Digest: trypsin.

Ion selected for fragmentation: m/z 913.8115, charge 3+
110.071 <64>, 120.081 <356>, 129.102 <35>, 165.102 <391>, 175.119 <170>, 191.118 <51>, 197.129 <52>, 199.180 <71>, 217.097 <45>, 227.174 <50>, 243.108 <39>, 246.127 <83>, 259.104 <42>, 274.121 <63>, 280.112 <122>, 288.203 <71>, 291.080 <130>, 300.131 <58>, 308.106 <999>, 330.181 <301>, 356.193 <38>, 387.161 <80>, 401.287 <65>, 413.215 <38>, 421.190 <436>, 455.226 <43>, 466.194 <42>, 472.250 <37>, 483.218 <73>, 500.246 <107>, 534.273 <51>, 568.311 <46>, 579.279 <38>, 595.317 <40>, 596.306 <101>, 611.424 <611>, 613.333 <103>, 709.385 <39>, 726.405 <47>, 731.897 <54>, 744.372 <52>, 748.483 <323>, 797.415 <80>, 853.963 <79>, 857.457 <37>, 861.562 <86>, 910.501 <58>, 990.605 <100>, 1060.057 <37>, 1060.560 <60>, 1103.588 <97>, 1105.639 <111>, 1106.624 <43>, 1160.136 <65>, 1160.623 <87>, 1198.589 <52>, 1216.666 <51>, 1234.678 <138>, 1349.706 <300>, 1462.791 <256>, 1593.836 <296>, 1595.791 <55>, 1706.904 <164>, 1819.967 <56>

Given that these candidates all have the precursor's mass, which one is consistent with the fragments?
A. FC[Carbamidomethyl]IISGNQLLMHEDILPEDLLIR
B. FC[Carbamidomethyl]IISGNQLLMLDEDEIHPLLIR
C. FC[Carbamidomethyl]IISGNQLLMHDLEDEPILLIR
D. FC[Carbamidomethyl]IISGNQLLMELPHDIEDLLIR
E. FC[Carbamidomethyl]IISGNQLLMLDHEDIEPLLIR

It is B, FC[Carbamidomethyl]IISGNQLLMLDEDEIHPLLIR. Matches (b and y ions) = 18 for A, 24 for B, 18 for C, 18 for D and 21 for E.

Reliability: 99%
What each peak is:
110.071	H immonium
120.081	F immonium
175.119	y1
199.180	int(II-CO)
227.174	int(II)
243.108	int(NQ)
246.127	int(C[Carbamidomethyl]I-CO)
259.104	int(SGN)
274.121	int(C[Carbamidomethyl]I)
280.112	a2
288.203	y2
300.131	int(GNQ)
308.106	b2
356.193	int(NQL)
387.161	int(SGNQ)
401.287	y3
413.215	int(GNQL)
421.190	b3
534.273	b4
611.424	y5
731.897	y12++
748.483	y6
797.415	y13++
853.963	y14++
861.562	y7
910.501	y15++
990.605	y8
1060.057	y18++
1060.560	y18++ iso1
1103.588	y19++
1105.639	y9
1160.136	y20++
1216.666	y21++
1234.678	y10
1349.706	y11
1462.791	y12
1593.836	y13
1706.904	y14